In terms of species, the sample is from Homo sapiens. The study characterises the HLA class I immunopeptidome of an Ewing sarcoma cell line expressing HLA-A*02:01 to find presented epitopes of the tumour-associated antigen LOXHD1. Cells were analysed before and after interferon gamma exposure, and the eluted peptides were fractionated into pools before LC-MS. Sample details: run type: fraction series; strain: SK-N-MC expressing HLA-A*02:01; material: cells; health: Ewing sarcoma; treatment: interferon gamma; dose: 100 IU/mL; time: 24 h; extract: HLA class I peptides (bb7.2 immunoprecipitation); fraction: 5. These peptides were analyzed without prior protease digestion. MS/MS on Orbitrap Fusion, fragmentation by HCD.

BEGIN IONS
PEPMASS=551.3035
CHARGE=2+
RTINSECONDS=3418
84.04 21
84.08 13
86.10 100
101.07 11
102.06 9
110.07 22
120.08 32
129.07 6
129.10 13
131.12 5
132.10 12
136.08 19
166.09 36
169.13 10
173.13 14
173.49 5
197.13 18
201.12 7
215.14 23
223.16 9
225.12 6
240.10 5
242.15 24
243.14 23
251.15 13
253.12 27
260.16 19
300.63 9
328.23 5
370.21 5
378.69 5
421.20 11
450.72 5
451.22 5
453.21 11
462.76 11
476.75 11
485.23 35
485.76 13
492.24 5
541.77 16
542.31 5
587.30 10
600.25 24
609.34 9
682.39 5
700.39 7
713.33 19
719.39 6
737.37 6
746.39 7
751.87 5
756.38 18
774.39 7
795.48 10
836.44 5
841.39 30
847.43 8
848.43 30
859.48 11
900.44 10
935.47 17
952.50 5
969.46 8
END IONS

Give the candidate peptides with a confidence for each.
EIIDRM(+15.99)PVI (prob. 99%)

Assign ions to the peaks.
y1	132.10
y3	328.23
y6	746.39
y7	859.48
b2	243.14
b6	774.39
b8++	485.76
y6-CH4SO	682.39
y7-CH4SO	795.48
b2-H2O	225.12
b5-H2O	609.34
b6-H2O	756.38
b6-H2O++	378.69
b8-H2O	952.50
b8-H2O++	476.75
a1	102.06
a2	215.14
precursor-H2O++	542.31
imm(E-H2O)	84.04
imm(L/I)	86.10